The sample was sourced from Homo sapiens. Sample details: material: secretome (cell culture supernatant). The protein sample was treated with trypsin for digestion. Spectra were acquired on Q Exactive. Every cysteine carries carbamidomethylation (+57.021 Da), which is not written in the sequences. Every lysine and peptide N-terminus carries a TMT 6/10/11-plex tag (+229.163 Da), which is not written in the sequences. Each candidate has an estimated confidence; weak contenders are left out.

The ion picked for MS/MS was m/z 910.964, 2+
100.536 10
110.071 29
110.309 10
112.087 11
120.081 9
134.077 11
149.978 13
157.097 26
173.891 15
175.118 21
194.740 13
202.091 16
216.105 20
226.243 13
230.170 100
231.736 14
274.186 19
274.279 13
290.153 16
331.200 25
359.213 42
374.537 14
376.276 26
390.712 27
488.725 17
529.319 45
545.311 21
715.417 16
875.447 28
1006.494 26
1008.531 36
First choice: EVSLGCMLNGQEVR, 99%
PTMs: only the fixed ones
Formula: C72[13C]4H130N21[15N]O25S2
Theoretical neutral mass: 1819.9123 Da
Share of listed intensity explained: 41%
Bonds covered: 7 of 13
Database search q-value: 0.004
Protein: Beta-2-syntrophin (SNTB2, Q13425)
Location: 445-458
Organism: Homo sapiens
Order taken from the database: V2-S3, L4-G5, L8-E12
Fragment ions: 175.118 -> y1, 274.186 -> y2, 359.213 -> b1, 545.311 -> b3, 715.417 -> b5, 875.447 -> b6, 1006.494 -> b7, 112.087 -> immonium R-NH3, 230.170 -> whole tag